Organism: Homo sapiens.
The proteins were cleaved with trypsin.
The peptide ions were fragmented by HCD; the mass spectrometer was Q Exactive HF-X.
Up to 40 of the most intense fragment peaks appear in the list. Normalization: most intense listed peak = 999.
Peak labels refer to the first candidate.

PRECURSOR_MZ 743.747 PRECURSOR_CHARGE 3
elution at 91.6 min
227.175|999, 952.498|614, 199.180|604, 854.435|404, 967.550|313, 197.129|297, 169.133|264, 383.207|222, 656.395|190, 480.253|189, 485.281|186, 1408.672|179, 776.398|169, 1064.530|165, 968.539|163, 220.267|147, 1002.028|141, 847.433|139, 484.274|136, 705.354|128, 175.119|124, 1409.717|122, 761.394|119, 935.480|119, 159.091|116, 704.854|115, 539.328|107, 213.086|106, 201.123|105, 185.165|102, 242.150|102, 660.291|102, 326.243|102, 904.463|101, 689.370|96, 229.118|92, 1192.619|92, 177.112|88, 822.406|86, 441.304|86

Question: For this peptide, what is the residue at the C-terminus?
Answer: Arginine, written R.

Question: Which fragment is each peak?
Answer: {"175.119": "y1+", "480.253": "y4+", "822.406": "y7+", "935.480": "y8+", "1064.530": "y9+", "1192.619": "y10+", "704.854": "y12++", "761.394": "y13++", "854.435": "y14++", "952.498": "y16++", "1002.028": "y17++", "227.175": "b2+", "326.243": "b3+", "199.180": "a2+", "169.133": "internal VP-CO", "197.129": "internal VP", "383.207": "internal PVW", "159.091": "imm(W)", "705.354": "y12++ 13C"}

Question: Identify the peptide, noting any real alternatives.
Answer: LLVPVWITDKELENVASFR
Assignment confidence: secure, 99%

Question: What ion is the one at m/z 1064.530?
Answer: Identity of m/z 1064.530: y9+ - the last 9 residues (ELENVASFR), charge 1+.

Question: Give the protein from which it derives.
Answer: Phosphatidylinositol-3,5-bisphosphate 3-phosphatase MTMR4 (MTMR4, Q9NYA4), residues 193 to 211.